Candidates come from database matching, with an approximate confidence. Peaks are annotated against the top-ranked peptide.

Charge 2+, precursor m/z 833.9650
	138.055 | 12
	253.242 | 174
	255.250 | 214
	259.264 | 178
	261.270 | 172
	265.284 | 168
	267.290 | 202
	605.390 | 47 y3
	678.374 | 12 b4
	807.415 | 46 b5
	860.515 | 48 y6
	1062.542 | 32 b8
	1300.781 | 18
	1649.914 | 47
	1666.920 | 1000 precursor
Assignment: [TMTpro]-SSAQEPSAPGK[TMTpro]
Confidence: 0.90
Modifications: a TMTpro tag on the N-terminus and a TMTpro tag on K11
Formula: C59[13C]14H121N15[15N]4O24
Monoisotopic mass: 1665.9183 Da
Mass error: -1.7 ppm
Matched intensity: 50%
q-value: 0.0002
From protein: Eukaryotic translation initiation factor 3 subunit B (Eif3b, A0A3L7HQ14)
Location: 86-96
Taxon: Cricetulus griseus
Order taken from the database: S1-Q4, P6-A8, P9-K11

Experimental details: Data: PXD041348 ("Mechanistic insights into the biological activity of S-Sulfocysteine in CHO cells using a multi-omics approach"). Sample: Cricetulus griseus. The sample: run type: fraction series; strain: CHO-K1 GS; material: cells; extract: tryptic peptides, high pH reversed-phase fraction; fraction: fraction 2. Digestion enzyme: trypsin. MS/MS acquired on timsTOF Pro.